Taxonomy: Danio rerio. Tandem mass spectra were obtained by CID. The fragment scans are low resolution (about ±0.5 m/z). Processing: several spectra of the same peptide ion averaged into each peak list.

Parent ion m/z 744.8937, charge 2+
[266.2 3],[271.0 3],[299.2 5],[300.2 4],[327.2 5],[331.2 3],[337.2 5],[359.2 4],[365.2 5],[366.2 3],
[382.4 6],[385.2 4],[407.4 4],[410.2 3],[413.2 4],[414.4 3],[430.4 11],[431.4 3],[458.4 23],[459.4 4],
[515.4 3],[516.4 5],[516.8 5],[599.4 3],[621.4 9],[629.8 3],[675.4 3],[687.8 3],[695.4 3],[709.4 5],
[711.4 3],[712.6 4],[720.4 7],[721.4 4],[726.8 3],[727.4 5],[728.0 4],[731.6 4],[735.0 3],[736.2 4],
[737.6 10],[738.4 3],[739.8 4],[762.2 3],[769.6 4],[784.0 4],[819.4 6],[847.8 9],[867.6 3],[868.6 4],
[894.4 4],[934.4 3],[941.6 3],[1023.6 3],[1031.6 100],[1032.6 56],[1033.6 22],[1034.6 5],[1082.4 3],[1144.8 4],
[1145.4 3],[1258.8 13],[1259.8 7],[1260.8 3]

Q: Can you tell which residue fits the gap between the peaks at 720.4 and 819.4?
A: Here the gap is 99.0, a match for valine (V) with its residue mass of 99.1.

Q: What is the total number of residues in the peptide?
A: Its length is 14 residues.

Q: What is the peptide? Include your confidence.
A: VMGGLPDVVTIMEK (high, 99%)

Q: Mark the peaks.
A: 327.2 = b4-H2O+; 407.4 = y3+; 430.4 = a5+; 458.4 = b5+; 459.4 = b5+ iso1; 621.4 = y5+; 720.4 = y6+; 721.4 = y6+ iso1; 769.6 = b8+; 819.4 = y7+; 868.6 = b9+; 1031.6 = y9+; 1032.6 = y9+ iso1; 1144.8 = y10+; 1258.8 = y12+; 1259.8 = y12+ iso1